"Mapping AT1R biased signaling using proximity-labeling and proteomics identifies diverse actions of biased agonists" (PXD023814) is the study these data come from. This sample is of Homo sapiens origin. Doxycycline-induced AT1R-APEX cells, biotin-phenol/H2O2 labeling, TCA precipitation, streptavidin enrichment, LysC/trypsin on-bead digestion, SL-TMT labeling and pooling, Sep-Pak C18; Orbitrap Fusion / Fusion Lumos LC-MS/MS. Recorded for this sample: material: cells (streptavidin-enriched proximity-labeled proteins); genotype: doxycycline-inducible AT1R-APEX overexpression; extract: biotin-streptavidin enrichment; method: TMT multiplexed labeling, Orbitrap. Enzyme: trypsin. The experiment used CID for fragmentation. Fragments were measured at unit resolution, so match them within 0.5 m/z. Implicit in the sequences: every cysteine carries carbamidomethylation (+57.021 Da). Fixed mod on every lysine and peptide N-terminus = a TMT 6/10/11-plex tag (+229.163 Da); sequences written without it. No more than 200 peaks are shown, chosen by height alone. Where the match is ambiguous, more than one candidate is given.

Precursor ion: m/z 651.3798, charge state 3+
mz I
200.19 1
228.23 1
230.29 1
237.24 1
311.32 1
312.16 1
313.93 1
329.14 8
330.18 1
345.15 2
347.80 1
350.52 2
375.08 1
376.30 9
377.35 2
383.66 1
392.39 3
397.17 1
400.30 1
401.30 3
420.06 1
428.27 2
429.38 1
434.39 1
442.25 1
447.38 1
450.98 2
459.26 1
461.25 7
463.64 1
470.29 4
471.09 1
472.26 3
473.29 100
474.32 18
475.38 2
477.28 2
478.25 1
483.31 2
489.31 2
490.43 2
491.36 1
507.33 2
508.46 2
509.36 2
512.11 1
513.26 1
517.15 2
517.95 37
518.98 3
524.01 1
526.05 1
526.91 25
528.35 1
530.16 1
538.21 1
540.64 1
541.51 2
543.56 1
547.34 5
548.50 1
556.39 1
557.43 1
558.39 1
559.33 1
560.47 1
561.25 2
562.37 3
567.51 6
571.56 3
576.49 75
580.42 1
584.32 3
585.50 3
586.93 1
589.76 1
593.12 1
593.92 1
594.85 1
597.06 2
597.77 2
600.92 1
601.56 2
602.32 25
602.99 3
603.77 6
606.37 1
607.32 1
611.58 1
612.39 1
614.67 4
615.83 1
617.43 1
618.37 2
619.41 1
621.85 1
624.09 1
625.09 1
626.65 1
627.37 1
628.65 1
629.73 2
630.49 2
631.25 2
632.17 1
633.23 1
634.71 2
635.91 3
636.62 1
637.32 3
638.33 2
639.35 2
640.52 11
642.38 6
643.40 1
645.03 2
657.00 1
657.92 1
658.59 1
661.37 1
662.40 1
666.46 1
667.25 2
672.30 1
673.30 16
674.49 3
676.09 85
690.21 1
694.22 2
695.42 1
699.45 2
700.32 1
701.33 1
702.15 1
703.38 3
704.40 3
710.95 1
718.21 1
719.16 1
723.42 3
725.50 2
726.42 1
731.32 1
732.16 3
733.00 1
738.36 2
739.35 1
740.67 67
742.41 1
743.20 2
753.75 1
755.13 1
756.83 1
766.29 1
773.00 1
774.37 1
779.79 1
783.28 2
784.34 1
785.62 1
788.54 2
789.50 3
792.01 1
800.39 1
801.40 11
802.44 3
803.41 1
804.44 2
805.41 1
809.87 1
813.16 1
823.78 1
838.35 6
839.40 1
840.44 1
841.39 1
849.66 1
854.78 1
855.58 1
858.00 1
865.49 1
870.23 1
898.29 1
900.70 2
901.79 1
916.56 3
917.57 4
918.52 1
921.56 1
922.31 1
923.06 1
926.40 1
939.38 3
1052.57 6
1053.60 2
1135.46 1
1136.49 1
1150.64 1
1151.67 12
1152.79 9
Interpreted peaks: 473.29 (y2), 676.09 (b10++), 576.49 (b8++), 740.67 (b11++), 517.95 (b7-H2O++), 526.91 (b7++), 602.32 (y3), 474.32 (y2 13C), 673.30 (y4), 1151.67 (b8), 801.40 (y5), 640.52 (b9++), 376.30 (y1), 1152.79 (b8 13C), 1052.57 (b7), 838.35 (b5), 470.29 (b6++), 674.49 (y4 13C), 939.38 (b6), 802.44 (y5 13C), 584.32 (y3-H2O), 1053.60 (b7 13C), 345.15 (b1), 377.35 (y1 13C), 839.40 (b5 13C)
Rank 1: DPPWITLVQAEPK, confident
Chemical formula: C86[13C]8H148N18[15N]2O24; Calculated mass: 1951.1184 Da; Mass error: -0.4 ppm; Share of listed intensity explained: 66%; Backbone bonds with an ion: 9 of 12; Protein: MICAL-like protein 1 (MICALL1, Q8N3F8); Residues: 368-380